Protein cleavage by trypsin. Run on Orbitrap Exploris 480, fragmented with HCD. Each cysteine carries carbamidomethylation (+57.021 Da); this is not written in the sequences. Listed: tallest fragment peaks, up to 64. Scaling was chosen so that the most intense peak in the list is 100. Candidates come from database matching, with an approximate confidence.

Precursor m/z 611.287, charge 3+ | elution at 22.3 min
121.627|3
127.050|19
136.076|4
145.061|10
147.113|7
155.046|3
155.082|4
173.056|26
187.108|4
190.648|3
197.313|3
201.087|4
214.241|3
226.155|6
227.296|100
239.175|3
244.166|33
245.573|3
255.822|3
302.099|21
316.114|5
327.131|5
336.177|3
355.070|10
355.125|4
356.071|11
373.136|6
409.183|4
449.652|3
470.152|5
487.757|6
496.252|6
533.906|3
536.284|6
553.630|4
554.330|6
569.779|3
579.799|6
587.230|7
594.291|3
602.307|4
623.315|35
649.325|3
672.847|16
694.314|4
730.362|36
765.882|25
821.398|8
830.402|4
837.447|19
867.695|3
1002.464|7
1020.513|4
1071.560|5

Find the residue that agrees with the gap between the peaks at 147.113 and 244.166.
Delta = 97.053; match: proline (P) (residue mass 97.053).

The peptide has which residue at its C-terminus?
Lysine (K).

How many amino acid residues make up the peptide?
A total of 18 residues.

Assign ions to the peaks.
147.113 [y(1)], 244.166 [y(2)], 554.330 [y(5)], 837.447 [y(8)], 487.757 [y(9)^2], 1071.560 [y(10)], 536.284 [y(10)^2], 579.799 [y(11)^2], 623.315 [y(12)^2], 672.847 [y(13)^2], 730.362 [y(14)^2], 765.882 [y(15)^2], 830.402 [y(16)^2], 173.056 [b(2)], 302.099 [b(3)], 373.136 [b(4)], 587.230 [b(6)], 226.155 [y(2)-H2O], 821.398 [y(16)-H2O^2], 155.046 [b(2)-H2O], 355.125 [b(4)-H2O], 470.152 [b(5)-H2O], 145.061 [a(2)], 155.082 [int(PG)], 187.108 [int(VS)], 201.087 [int(EA)], 316.114 [int(DEA)], 409.183 [int(SSPH)], 594.291 [int(PGEPNV)]

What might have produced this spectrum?
1. GDEADVSSPHPGEPNVPK	very high, 99%

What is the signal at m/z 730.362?
Identity of m/z 730.362: y(14)^2 - the last 14 residues (DVSSPHPGEPNVPK), charge 2+.

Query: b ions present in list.
b2, b3, b4 and b6.

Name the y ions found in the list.
y1, y2, y5, y8, y9, y10, y11, y12, y13, y14, y15 and y16.